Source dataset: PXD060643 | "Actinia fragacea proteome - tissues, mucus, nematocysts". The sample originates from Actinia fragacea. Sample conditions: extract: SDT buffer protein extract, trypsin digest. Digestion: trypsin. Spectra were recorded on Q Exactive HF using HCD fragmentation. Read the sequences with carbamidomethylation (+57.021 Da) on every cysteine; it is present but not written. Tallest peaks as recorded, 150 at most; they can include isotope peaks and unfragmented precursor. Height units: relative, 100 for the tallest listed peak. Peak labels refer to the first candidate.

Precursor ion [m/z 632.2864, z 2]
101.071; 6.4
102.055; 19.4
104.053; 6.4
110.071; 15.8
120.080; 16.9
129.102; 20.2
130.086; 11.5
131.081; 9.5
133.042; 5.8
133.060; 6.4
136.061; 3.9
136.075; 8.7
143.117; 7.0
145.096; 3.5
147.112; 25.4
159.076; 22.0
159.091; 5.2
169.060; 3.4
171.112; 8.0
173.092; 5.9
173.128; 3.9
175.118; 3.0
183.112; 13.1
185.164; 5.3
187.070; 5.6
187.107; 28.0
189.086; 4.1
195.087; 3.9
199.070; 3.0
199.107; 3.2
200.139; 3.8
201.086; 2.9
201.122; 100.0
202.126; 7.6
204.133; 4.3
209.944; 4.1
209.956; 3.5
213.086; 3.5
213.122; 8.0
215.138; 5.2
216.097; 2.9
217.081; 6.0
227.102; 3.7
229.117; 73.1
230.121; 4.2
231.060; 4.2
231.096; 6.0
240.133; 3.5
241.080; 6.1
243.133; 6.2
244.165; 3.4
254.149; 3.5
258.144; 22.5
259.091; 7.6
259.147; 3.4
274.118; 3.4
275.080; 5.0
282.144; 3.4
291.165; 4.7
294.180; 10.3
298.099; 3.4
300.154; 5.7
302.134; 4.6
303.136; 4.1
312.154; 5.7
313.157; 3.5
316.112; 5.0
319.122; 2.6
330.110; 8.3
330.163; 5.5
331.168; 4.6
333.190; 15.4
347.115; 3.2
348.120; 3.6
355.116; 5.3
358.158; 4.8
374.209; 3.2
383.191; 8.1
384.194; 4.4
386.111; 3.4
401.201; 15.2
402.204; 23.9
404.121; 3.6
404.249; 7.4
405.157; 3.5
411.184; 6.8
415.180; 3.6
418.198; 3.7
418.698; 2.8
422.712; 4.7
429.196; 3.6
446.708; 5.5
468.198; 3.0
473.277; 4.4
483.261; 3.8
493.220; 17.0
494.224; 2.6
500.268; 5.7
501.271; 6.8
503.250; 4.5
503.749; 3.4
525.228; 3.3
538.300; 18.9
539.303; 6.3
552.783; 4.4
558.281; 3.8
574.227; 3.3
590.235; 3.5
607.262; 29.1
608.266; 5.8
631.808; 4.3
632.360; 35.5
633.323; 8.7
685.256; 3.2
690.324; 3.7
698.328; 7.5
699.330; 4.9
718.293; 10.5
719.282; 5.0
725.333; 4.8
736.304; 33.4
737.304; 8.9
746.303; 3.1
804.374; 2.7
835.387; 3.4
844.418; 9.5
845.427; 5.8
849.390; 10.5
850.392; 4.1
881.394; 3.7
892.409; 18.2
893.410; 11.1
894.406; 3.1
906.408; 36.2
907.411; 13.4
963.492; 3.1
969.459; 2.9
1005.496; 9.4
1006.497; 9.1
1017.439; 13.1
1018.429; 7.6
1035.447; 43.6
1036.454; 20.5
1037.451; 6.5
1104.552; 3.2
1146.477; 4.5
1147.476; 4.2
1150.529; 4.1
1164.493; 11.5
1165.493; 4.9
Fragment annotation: y1+ 147.112, y2+ 333.190, y3+ 493.220, y4+ 607.262, y5+ 736.304, y6+ 849.390, y7+ 906.408, y8+ 1035.447, y9+ 1164.493, b2+ 229.117, b3+ 358.158, b4+ 415.180, y1-H2O+ 129.102, y1-NH3+ 130.086, y4-NH3+ 590.235, y5-H2O+ 718.293, y5-NH3+ 719.282, y8-H2O+ 1017.439, y8-NH3+ 1018.429, y9-H2O+ 1146.477, a2+ 201.122, a3+ 330.163, internal-GL-CO 143.117, internal-EG-CO 159.076, internal-EG-H2O 169.060, internal-GL 171.112, internal-EG 187.070, internal-LE-CO 215.138, internal-EE-CO 231.096, internal-EE-H2O 241.080, internal-LE 243.133, internal-EE 259.091, internal-NC 275.080, internal-EGL-H2O 282.144, internal-EEG-H2O 298.099, internal-EGL 300.154, internal-EEG 316.112, internal-CW-CO 319.122, internal-CW 347.115, internal-ENC-H2O 386.111, internal-ENC 404.121, internal-EEGL 429.196, Imm-E 102.055, Imm-C(cam) 133.042, Imm-W 159.091, a2+ isotope 202.126, b2+ isotope 230.121, y3+ isotope 494.224, y4+ isotope 608.266, y5+ isotope 737.304, y6+ isotope 850.392, y7+ isotope 907.411, y8+ isotope 1036.454, y8+ 2nd isotope 1037.451, y9-H2O+ isotope 1147.476, y9+ isotope 1165.493
Hits:
1) VEEGLENCWK - secure, 99%
Mods: only the fixed ones
Bonds covered: 9 of 9
From protein: Alanine--glyoxylate aminotransferase (LOC116300507, A0A6P8I9I0)
Protein positions: 284-293
Measured neutral mass: 1262.558 Da
Peptide ends: one end was not made by the enzyme